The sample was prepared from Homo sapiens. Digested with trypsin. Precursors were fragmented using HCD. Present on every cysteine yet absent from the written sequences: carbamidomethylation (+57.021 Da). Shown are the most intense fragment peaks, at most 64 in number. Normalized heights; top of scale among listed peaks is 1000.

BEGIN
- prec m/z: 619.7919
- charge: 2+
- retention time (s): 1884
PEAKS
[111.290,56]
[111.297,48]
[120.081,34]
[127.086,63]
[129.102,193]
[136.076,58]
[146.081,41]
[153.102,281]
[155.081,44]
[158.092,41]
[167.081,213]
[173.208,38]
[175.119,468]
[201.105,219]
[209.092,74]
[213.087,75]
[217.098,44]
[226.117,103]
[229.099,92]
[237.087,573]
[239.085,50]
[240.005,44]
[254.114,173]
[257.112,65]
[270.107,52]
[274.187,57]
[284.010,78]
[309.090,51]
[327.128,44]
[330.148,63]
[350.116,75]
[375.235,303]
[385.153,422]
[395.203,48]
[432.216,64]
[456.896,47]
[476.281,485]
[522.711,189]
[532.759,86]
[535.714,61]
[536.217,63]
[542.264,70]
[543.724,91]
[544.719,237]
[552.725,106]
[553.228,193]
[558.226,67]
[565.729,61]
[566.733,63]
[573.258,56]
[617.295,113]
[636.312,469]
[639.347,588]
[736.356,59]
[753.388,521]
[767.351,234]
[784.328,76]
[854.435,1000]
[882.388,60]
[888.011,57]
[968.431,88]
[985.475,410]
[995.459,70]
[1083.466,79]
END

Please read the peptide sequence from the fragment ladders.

Precursor m/z 619.7919 at 2+ works out to 1237.569 Da neutral mass.

y ladder, starting at 19.018 for water plus a proton, read from the C-terminus:
y1 175.119: +156.101 = R
y2 274.187: +99.068 = V
y3 375.235: +101.048 = T
y4 476.281: +101.046 = T
y5 639.347: +163.066 = Y
y6 753.388: +114.041 = N
y7 854.435: +101.047 = T
y8 985.475: +131.040 = M
The gap from the last y ion to the whole peptide (MH+) is 253.10, which corresponds to a gap that this step does not resolve

The b series goes from the N-terminus, and its starting value is a proton (1.007):
b? 254.114: +253.107 = a gap that this step does not resolve
b? 385.153: +131.039 = M

Putting the steps together: (253.107 Da)MTNYTTVR. This is not a full sequence.

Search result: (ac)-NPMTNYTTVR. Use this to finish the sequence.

The gap of 253.107 is (ac)-NP, calculated 253.106.
Calculated mass 1237.576 Da; observed 1237.569 Da.

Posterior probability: 99%
Assignments: 136.076: imm. Y, 158.092: y1-NH3+, 175.119: y1+, 201.105: internal PM-CO, 226.117: a2+, 229.099: internal PM, 237.087: b2-NH3+, 254.114: b2+, 274.187: y2+, 330.148: internal PMT, 375.235: y3+, 385.153: b3+, 476.281: y4+, 532.759: y9-H2O++, 639.347: y5+, 736.356: y6-NH3+, 753.388: y6+, 854.435: y7+, 985.475: y8+